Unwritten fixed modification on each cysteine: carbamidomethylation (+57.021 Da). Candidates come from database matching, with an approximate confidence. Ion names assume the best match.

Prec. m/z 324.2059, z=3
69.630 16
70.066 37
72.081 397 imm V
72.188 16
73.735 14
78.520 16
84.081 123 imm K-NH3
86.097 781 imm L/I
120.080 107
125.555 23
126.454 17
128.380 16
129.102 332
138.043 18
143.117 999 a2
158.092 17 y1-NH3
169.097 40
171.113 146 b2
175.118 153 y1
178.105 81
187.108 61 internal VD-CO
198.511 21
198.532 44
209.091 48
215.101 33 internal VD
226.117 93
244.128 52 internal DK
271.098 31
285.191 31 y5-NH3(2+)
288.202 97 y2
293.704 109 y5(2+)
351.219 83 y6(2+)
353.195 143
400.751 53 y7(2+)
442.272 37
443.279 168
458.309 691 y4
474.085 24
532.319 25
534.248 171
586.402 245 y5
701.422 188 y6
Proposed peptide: GLVDKGILR, 99%
Elemental formula: C43H79N13O12 | Calculated mass: 969.5971 Da | Mass error: -1.3 ppm | Intensity explained: 73% | Backbone bonds with an ion: 6 of 8 | From protein: Vacuolar protein sorting-associated protein 74 (SMACR_06423, A0A8S8ZB88) | Protein positions: 190-198 | Order not fixed by the main ion series: G1-L2, G6-I7

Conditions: The origin of the sample is Sordaria macrospora. Experimental condition: strain: R19027 (wild type); genotype: wild type; genome: PRJNA391581; material: mycelium; time: 7 days; medium: BMM liquid medium; method: trypsin digestion, pH 8. Proteolytic enzyme: trypsin.